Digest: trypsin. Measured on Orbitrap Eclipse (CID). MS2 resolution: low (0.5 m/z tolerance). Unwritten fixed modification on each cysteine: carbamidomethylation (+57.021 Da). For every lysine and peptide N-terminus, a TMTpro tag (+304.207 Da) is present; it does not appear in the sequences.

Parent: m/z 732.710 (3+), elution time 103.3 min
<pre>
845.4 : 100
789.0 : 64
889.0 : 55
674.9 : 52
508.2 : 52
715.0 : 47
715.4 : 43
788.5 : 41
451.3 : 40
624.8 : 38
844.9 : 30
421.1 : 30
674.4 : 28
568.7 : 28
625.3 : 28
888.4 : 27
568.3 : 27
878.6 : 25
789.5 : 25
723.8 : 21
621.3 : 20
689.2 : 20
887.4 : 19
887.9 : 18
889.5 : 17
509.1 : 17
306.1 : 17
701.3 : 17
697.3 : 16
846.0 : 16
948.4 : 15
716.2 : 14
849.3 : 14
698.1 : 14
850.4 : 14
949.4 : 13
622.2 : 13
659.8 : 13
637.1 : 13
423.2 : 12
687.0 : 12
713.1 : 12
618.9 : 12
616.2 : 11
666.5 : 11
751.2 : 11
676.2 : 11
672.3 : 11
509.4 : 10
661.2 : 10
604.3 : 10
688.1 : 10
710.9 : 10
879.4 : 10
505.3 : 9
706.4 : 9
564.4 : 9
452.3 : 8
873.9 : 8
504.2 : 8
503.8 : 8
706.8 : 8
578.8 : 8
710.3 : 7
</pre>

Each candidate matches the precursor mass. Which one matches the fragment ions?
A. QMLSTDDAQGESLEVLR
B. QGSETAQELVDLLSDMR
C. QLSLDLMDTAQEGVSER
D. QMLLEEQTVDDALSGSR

B, QGSETAQELVDLLSDMR. For the b and y ions, the match counts are 6 for A, 9 for B, 1 for C and 1 for D.

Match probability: 0.99
Peak identities:
y2+: 306.1
y3+: 421.1
b7++: 503.8
y4+: 508.2
y4+ isotope: 509.1
b8++: 568.3
y5-NH3+: 604.3
y5+: 621.3
b9++: 624.8
y11++: 659.8
b10++: 674.4
b4+: 706.4
b12++: 788.5
b13++: 845.4
y7+: 849.3
b14++: 888.4
y8+: 948.4